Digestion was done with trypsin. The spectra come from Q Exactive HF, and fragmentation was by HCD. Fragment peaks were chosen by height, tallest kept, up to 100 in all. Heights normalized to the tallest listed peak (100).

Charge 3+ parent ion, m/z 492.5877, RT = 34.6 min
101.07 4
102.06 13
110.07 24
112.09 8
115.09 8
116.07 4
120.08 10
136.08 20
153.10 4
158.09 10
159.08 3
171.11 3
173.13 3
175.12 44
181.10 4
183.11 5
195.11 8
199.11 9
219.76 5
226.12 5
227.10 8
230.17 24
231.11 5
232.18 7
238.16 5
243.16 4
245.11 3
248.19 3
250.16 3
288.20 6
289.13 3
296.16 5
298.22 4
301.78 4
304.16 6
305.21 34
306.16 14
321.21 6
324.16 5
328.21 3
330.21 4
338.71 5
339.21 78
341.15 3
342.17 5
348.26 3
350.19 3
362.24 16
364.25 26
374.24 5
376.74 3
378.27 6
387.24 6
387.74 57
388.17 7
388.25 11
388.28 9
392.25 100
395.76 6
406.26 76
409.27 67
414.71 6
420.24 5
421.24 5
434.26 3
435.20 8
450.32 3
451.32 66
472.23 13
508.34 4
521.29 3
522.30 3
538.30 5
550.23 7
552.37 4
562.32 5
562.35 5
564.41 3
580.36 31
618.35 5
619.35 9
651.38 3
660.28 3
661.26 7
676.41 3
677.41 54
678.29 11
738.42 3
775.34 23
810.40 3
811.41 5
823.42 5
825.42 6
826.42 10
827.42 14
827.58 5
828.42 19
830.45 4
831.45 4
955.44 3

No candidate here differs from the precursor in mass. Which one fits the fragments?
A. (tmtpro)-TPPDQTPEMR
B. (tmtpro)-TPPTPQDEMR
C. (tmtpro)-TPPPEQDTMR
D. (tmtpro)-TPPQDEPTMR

Candidate B, (tmtpro)-TPPTPQDEMR. The number of matched b and y ions is 4 for A, 8 for B, 3 for C and 3 for D.

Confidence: 99%
Annotation: b1 at 406.26, y1 at 175.12, cleaved tag at 305.21, y6 at 775.34, y2 at 306.16, immonium E at 102.06, y5 at 678.29, y1-17 at 158.09, y3 at 435.20, immonium R-17 at 112.09, y5-17 at 661.26, y4 at 550.23, y6^2 at 388.17, a1 at 378.27, immonium Q at 101.07, y5-18 at 660.28, y2-17 at 289.13